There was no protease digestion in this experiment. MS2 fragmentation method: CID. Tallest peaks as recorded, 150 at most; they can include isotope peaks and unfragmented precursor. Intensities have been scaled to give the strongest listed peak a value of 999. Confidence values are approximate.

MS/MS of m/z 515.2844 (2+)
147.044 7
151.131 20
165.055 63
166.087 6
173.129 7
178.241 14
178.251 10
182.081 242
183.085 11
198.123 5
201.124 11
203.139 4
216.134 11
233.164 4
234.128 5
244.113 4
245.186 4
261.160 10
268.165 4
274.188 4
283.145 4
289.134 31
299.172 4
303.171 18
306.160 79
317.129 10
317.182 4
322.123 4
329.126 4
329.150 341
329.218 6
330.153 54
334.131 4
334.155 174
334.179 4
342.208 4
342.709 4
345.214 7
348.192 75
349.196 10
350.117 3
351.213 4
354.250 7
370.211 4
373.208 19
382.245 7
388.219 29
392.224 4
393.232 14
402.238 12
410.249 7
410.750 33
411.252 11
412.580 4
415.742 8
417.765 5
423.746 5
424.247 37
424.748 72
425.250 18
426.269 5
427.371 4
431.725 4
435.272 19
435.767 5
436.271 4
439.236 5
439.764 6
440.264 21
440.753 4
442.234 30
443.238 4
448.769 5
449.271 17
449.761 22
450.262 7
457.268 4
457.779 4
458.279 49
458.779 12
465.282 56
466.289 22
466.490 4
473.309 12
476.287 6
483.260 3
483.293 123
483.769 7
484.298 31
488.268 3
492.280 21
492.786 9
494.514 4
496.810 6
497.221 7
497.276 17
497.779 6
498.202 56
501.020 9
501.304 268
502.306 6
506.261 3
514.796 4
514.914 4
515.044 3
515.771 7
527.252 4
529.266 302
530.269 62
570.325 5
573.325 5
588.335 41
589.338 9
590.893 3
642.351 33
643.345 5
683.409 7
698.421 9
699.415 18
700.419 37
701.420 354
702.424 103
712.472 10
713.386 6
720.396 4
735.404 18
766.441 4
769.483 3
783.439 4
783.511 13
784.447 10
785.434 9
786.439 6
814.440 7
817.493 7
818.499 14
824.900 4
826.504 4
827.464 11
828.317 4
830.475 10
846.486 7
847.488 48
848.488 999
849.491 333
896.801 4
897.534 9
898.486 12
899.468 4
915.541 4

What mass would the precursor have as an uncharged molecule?
First m/z − 1.00728, then × 2: 1028.554 Da.

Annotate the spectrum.
y1+ +Y 182.08; y2+ +F 329.15; y3+ +L 442.23; y4+ +S 529.27; y5+ +I 642.35; y6+ +A 713.39; y7+ +T 814.44; b2+ +KS 216.13; b3+ +T 317.18; b4+ +A 388.22; b5+ +I 501.30; b6+ +S 588.34; b7+ +L 701.42; b7++ 351.21; b8+ +F 848.49; b8++ 424.75; b2-H2O+ 198.12; b3-H2O+ 299.17; b4-H2O+ 370.21; b5-H2O+ 483.29; b6-H2O+ 570.33; b7-H2O+ 683.41; b7-H2O++ 342.21; b8-H2O+ 830.48; b8-H2O++ 415.74; a5+ 473.31; internal-IS-CO 173.13; internal-IS 201.12; internal-LF-CO 233.16; internal-LF 261.16; internal-SLF 348.19; internal-STAI 373.21; y1+ iso1 183.09; y2+ iso1 330.15; b7-H2O++ iso1 342.71; internal-SLF iso1 349.20; b8++ iso1 425.25; y3+ iso1 443.24; b5-H2O+ iso1 484.30; b5+ iso1 502.31; y4+ iso1 530.27; b6+ iso1 589.34; b7+ iso1 702.42; b8+ iso1 849.49

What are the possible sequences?
KSTAISLFY
Conf.: near certain

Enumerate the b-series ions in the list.
b2, b3, b4, b5, b6, b7 and b8.

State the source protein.
Elongation factor 2 (EEF2, P13639), residues 71 to 79.